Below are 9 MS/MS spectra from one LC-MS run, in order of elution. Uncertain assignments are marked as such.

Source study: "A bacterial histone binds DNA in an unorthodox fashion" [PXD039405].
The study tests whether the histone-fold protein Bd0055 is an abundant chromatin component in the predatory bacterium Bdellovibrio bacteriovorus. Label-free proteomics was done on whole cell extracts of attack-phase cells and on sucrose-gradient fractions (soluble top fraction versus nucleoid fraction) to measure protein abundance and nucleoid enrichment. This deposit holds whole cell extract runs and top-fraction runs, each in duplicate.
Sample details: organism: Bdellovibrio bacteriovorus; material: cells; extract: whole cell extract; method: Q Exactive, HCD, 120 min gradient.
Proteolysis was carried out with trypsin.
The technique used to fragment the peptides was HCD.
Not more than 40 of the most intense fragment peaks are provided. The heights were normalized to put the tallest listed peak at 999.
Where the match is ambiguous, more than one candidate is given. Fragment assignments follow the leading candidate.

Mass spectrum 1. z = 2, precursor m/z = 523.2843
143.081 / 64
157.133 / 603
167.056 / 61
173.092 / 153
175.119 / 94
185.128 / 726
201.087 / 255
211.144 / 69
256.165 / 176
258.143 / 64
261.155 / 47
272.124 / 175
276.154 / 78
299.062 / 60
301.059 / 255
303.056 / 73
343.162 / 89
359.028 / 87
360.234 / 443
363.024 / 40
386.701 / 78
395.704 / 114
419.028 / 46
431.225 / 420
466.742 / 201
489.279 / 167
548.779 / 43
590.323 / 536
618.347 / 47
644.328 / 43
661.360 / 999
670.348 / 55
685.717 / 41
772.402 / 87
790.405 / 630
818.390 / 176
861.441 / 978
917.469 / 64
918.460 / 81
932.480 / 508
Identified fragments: y1 +R at 175.119, y2 +K[Carbamidomethyl] at 360.234, y3 +E at 489.279, y4 +T at 590.323, y5 +A at 661.360, y6 +E at 790.405, y6^2+ at 395.704, y7 +A at 861.441, y7^2+ at 431.225, y8 +A at 932.480, y8^2+ at 466.742, b2 +LA at 185.128, b3 +A at 256.165, y5-17 at 644.328, y6-18 at 772.402, y6-18^2+ at 386.701, a2 at 157.133, int(AA) at 143.081, int(AT) at 173.092, int(AE) at 201.087, int(AAE) at 272.124, int(AAEA) at 343.162
Candidates, best first:
  LAAEATEK[Carbamidomethyl]R - favoured

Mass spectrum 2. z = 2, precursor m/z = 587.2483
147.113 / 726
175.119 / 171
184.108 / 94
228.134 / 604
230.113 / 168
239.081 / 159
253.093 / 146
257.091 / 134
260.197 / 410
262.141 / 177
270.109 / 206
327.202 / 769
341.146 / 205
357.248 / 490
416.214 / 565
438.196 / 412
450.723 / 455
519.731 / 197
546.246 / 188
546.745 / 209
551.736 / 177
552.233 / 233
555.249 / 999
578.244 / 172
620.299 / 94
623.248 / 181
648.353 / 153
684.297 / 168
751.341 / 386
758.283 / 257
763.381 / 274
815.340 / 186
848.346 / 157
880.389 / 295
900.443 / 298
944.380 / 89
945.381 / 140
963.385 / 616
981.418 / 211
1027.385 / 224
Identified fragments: none made
Candidates, best first: no confident match

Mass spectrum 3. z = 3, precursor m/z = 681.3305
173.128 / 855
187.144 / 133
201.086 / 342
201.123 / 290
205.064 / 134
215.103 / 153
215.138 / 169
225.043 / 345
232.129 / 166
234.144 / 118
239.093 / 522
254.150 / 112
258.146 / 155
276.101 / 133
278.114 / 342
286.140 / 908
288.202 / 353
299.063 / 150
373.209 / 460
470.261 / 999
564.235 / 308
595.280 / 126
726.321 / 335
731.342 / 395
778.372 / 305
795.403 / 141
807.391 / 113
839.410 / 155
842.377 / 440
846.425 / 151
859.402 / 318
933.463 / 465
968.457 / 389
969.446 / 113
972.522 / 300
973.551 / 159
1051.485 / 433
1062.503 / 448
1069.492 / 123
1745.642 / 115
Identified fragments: y3 +PEK at 373.209, y4 +P at 470.261, y6 +NM[Oxidation] at 731.342, y7 +Q at 859.402, b2 +TV at 201.123, b5 +QEH at 595.280, b6 +M at 726.321, b7 +I at 839.410, b8 +E at 968.457, b9 +T at 1069.492, y2-18 at 258.146, y7-64 at 795.403, y7-17 at 842.377, b9-18 at 1051.485, a2 at 173.128, int(TL-28) at 187.144, int(TL) at 215.138
Candidates, best first:
  TVQEHMIETLQNM[Oxidation]PPEK picked at isotope +1 - secure
Backbone bonds with an ion: 10 of 16 | Species: Bdellovibrio bacteriovorus

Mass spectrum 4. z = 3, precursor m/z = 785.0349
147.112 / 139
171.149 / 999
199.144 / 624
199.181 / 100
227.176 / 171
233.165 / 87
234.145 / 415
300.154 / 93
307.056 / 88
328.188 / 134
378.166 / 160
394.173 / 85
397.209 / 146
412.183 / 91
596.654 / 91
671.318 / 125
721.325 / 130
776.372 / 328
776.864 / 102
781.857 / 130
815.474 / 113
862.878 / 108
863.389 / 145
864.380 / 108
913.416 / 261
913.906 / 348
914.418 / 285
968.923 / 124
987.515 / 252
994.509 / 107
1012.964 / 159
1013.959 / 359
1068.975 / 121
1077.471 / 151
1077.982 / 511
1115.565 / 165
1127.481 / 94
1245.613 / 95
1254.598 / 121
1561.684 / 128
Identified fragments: y1 +K at 147.112, y2 +S at 234.145, y3 +Y at 397.209, y10 at 1254.598, y12 +C[Carbamidomethyl]F at 1561.684, y13^2+ +Y at 862.878, y14^2+ +T at 913.416, y16^2+ +AQ at 1012.964, y17^2+ +E at 1077.471, b2 +VV at 199.144, b3 +E at 328.188, y15-17^2+ at 968.923, y17-17^2+ at 1068.975, a2 at 171.149, int(VEA) at 300.154, y17^2+ 13C at 1077.982
Candidates, best first:
  VVEAQTYC[Carbamidomethyl]FNEDRTELYSK picked at isotope +1 - secure
Backbone bonds with an ion: 9 of 18 | Species: Bdellovibrio bacteriovorus

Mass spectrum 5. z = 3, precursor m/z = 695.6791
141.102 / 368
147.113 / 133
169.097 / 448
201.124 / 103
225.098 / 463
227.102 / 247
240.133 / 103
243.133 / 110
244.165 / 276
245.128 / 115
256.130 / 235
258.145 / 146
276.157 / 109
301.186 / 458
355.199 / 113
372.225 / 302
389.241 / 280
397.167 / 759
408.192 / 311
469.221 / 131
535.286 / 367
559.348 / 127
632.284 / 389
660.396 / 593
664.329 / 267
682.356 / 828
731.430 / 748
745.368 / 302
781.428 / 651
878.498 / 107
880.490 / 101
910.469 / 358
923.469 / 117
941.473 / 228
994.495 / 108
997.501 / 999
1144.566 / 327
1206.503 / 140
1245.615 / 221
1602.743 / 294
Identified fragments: y1 +K at 147.113, y2 +P at 244.165, y3 +G at 301.186, y4 +A at 372.225, y5 +Y at 535.286, y6 +F at 682.356, y7 +V at 781.428, y8 +E at 910.469, y9 +S at 997.501, y10 +F at 1144.566, y11 +T at 1245.615, y14 +PEM at 1602.743, y18^2+ at 994.495, b2 +PA at 169.097, b3 +S at 256.130, b4 +V at 355.199, b9 at 941.473, b9-18 at 923.469, a2 at 141.102, int(PE) at 227.102, int(ASV-18) at 240.133, int(ASV) at 258.145
Candidates, best first:
  PASVKPEMTFSEVFYAGPK - probable
Error: -6.4 ppm | Backbone bonds with an ion: 16 of 18 | Species: Bdellovibrio bacteriovorus

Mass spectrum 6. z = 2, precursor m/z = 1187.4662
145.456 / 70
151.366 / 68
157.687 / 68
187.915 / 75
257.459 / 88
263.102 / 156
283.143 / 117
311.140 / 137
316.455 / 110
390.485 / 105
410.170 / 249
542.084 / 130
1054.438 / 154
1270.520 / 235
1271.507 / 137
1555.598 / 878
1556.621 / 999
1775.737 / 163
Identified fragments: y11 at 1054.438, y13 +SE at 1270.520, y16 +PGM at 1555.598, b2 +FD at 263.102, b3 +F at 410.170, int(FY-28) at 283.143, int(FY) at 311.140
Candidates, best first:
  FDFYMNPGMSESQDSGSGSDSK picked at isotope +1 - uncertain

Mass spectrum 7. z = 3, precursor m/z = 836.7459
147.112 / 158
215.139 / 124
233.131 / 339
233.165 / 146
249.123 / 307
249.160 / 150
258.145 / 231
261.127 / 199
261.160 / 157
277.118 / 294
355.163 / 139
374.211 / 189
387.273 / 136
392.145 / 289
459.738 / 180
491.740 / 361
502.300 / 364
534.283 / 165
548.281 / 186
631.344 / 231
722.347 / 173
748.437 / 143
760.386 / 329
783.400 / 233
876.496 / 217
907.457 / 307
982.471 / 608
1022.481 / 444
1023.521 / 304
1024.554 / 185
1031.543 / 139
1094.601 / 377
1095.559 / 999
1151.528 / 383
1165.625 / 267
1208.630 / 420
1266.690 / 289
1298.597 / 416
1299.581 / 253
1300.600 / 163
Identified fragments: y1 +K at 147.112, y4 +NLQ at 502.300, y5 +E at 631.344, y6 +E at 760.386, y7 +F at 907.457, y8 +D at 1022.481, y9 +E at 1151.528, y10 +F at 1298.597, b2 +M[Oxidation]L at 261.127, b3 +L at 374.211, b8 at 982.471, b8^2+ at 491.740, b9 +L at 1095.559, b9^2+ at 548.281, b10 +I at 1208.630, y2-17 at 258.145, a2 at 233.131, int(IF-28) at 233.165, int(FE-28) at 249.123, int(IF) at 261.160, int(FE) at 277.118, int(FED) at 392.145
Candidates, best first:
  M[Oxidation]LLQVHDELIFEDFEENLQK picked at isotope +2 - secure
Backbone bonds with an ion: 12 of 19 | Species: Bdellovibrio bacteriovorus

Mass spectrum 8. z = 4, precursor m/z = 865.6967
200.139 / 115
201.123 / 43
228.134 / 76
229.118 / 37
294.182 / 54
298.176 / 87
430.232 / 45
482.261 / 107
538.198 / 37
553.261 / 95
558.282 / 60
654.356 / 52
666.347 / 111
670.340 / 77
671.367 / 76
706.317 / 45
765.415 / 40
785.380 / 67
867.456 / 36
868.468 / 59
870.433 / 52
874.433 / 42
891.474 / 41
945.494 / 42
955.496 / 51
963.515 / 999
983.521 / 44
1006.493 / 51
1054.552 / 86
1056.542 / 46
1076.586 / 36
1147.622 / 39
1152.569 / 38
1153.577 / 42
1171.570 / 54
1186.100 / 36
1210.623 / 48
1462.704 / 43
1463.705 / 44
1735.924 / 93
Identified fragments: y8 at 955.496, y9 +T at 1056.542, y10 +D at 1171.570, b2 +VT at 201.123
Candidates, best first:
  VTLDLAGPVENC[Carbamidomethyl]HVILVEDIVDTGLTM[Oxidation]NYLK picked at isotope +2 - uncertain

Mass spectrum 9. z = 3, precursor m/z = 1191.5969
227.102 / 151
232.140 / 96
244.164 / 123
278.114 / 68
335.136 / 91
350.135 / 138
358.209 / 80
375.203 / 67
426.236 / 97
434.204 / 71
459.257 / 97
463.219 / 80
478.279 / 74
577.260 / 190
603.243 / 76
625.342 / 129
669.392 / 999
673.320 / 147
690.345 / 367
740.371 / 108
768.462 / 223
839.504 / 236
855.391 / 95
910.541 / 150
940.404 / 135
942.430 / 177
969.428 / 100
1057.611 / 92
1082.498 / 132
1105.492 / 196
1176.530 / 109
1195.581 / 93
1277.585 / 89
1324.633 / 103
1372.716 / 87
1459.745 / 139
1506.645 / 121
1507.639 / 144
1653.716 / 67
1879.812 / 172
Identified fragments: y2 +PK at 244.164, y3 +N at 358.209, y4 +T at 459.257, y6 +PL at 669.392, y7 +V at 768.462, y8 +A at 839.504, y9 +A at 910.541, y10 +F at 1057.611, y13 +GEE at 1372.716, y14 +S at 1459.745, b3 +SDF at 350.135, b4 +L at 463.219, b5 +N at 577.260, b6 +I at 690.345, b6-17 at 673.320, int(PE) at 227.102, int(FLN) at 375.203, int(PLTN) at 426.236
Candidates, best first:
  SDFLNIPEIDAEEANLLEVSGEEFAAVPLTNPK picked at isotope +1 - probable
Backbone bonds with an ion: 14 of 32 | Species: Bdellovibrio bacteriovorus